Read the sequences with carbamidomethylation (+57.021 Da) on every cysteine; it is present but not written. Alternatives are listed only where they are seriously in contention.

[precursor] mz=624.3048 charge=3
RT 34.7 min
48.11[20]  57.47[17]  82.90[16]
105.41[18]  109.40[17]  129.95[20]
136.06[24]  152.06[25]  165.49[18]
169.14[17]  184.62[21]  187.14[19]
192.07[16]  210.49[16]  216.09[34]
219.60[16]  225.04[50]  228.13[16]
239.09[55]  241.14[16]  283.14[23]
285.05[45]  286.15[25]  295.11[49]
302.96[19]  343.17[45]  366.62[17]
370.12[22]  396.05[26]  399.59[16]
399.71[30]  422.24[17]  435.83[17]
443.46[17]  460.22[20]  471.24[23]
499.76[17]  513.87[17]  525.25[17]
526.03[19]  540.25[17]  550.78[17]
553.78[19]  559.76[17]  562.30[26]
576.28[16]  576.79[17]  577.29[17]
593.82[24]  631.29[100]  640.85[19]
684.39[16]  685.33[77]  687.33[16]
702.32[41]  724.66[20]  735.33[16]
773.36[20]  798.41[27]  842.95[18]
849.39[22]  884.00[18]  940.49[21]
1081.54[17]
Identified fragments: 460.22 y6; 631.29 y9 +GGG; 702.32 y10 +A; 773.36 y11 +A; 286.15 b2 +RE; 685.33 b6; 343.17 b6^2; 798.41 b7 +I; 399.71 b7^2; 940.49 b9 +AA; 849.39 y21-17^2; 1081.54 b11-17; 576.28 b12-18^2; 576.79 b12-17^2
Proposed peptide: REAEQAIAAGTAAGGGGGGGGR
Probability: 0.90
Mods: none
Elemental formula: C73H123N29O29
Calculated monoisotopic mass: 1869.9041 Da
Intensity explained: 31%
Cleavages seen: 8 of 21
Source protein: BZIP domain-containing protein (CHLRE_16g680588v5, A0A2K3CU17)
Position in protein: 164-185
Protein's organism: Chlamydomonas reinhardtii
Precursor neutral mass: 1869.893 Da
Order not shown by the fragments: R1-E2, A3-A6, G10-T11, G17-R22

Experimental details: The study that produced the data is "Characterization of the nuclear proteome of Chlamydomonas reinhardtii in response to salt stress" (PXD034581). The sample comes from Chlamydomonas reinhardtii. Nuclei isolated and nuclear proteins extracted (CelLytic PN kit); DTT reduction, iodoacetamide alkylation, trypsin digestion, C18 STAGE-tip desalting; nanoLC (Acquity, BEH130 C18, 85 min gradient) with CaptiveSpray on a Q-TOF maXis 3G, LC-MS/MS. Experimental condition: strain: CC-503 cw92 mt+; material: cells; extract: nuclear proteins; medium: TAP medium; time: 24 h. Digestion protease: trypsin. The instrument used was maXis.